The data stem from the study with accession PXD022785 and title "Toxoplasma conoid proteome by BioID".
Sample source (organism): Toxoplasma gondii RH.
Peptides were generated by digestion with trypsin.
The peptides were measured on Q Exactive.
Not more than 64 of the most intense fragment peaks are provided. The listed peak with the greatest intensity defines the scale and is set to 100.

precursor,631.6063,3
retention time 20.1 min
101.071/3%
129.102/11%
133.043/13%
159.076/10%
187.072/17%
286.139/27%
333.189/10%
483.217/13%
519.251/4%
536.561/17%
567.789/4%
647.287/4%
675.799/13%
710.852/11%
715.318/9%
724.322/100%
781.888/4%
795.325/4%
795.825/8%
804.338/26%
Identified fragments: 333.19 -> y3, 519.25 -> y5, 647.29 -> y13^2, 675.80 -> y14^2, 724.32 -> y15^2, 804.34 -> y16^2, 536.56 -> y16^3, 187.07 -> b2, 286.14 -> b3, 715.32 -> y15-H2O^2, 795.33 -> y16-H2O^2, 795.83 -> y16-NH3^2, 159.08 -> a2, 133.04 -> C(cam) immonium
First choice: DAVC(cam)PGTSSSSTSHADASR
Conf.: 90%
Other possibilities: none found
Formula: C72H117N25O33S
Precursor mass error: +0.2 ppm
Backbone bonds with an ion: 7 of 18
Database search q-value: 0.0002
Protein: Transportin-3 (BN1205_081450, V4ZEH7)
Residues: 939-957
Species: Toxoplasma gondii
Neutral mass: 1891.797 Da